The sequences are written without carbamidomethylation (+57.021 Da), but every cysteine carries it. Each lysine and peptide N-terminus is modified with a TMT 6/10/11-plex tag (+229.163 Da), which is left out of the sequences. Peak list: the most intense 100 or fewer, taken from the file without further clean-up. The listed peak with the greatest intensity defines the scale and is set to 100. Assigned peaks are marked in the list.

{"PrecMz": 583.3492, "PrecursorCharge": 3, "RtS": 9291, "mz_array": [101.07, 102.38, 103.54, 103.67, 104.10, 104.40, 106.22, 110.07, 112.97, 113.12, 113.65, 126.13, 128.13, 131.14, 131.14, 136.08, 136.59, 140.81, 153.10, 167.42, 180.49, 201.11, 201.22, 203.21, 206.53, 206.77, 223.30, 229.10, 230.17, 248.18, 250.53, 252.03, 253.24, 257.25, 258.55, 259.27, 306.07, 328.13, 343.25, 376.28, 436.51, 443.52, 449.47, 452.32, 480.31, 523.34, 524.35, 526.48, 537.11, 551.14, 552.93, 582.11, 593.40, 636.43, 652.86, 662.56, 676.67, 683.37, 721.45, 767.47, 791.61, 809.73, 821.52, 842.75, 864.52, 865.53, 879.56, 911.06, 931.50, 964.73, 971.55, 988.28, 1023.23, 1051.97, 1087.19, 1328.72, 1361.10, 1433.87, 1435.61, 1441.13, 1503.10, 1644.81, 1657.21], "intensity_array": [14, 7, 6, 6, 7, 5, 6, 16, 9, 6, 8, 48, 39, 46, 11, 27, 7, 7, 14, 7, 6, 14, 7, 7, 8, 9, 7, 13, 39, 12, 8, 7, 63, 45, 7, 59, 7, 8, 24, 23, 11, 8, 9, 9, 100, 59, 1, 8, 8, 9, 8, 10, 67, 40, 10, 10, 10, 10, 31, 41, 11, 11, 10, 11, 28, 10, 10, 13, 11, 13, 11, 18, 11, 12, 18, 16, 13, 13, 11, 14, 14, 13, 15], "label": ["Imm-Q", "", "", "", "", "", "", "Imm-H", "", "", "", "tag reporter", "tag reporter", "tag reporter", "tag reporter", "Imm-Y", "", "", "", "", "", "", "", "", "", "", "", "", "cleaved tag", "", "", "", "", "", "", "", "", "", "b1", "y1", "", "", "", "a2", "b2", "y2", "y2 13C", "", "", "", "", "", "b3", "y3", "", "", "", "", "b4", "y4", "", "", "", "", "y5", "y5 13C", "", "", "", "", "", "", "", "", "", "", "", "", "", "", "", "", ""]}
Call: LHIQYPMLFK
Confidence in the match: very strong
Modifications: only the fixed ones; Formula: C79[13C]8H136N16[15N]2O17S; Monoisotopic mass: 1747.0261 Da; Intensity explained: 47%; Backbone bonds with an ion: 9 of 9; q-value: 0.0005; Protein's organism: Mytilus galloprovincialis; Precursor neutral mass: 1747.026 Da

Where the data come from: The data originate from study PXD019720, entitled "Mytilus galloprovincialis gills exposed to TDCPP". In terms of species, the sample is from Mytilus galloprovincialis. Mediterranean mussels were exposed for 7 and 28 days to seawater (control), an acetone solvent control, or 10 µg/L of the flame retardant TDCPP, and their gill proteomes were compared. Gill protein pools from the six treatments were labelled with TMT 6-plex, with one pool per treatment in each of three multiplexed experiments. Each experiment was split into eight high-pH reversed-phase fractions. The sample: run type: fraction series; material: gills; mixed conditions: control, solvent control (acetone) and TDCPP 10 µg/L at 7 and 28 days; extract: high pH reversed-phase peptide fraction; fraction: fraction 8. Peptides were generated by digestion with trypsin. The measurements were made on LTQ Orbitrap Elite.